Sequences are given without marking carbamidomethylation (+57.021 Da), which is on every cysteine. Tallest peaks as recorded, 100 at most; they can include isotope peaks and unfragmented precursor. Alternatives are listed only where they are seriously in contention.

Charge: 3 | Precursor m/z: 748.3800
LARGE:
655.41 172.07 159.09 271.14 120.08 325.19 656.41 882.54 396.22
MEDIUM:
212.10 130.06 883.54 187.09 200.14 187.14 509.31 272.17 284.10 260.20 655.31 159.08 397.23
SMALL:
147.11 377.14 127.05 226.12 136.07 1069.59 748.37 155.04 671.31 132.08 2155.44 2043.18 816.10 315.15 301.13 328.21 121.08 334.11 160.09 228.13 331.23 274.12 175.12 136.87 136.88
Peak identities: 655.41: y6+; 172.07: b2+; 159.09: imm W; 271.14: b3+; 120.08: imm F; 325.19: int(NIP); 656.41: y6+ 13C; 882.54: y8+; 396.22: int(PNLA); 212.10: int(PN); 883.54: y8+ 13C; 200.14: int(NI-CO); 509.31: int(PNLAL); 260.20: y2+; 397.23: int(PNLA) 13C; 147.11: y1+; 377.14: int(NDF); 155.04: b2-NH3+; 671.31: b6+; 315.15: int(WQ); 301.13: int(WN); 328.21: y6++; 121.08: imm F 13C; 160.09: imm W 13C; 228.13: int(NI); 331.23: y3+
Interpretation: GNVVDWQNDFWNIPNLALK
Chance of being right: 90%
Lower-ranked matches: none
Mods: none | Monoisotopic mass: 2242.1171 Da | Source protein: Adhesion G-protein coupled receptor G6 (ADGRG6, Q86SQ4) | Position in protein: 331-349 | Organism: Homo sapiens | Measured neutral mass: 2242.118 Da | Order not fixed by the main ion series: G1-N2, V4-W6, Q7-W11, N12-I13, P14-L16

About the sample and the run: This sample is of Homo sapiens origin. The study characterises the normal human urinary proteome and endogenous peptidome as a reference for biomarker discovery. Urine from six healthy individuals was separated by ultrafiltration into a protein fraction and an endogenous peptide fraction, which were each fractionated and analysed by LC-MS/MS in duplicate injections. Sample details: material: urine; clinical group: healthy; extract: protein fraction (ultrafiltration retentate, digested); fraction: fraction 3-5; method: LC-MS/MS, Q Exactive. Method used for fragmentation: HCD.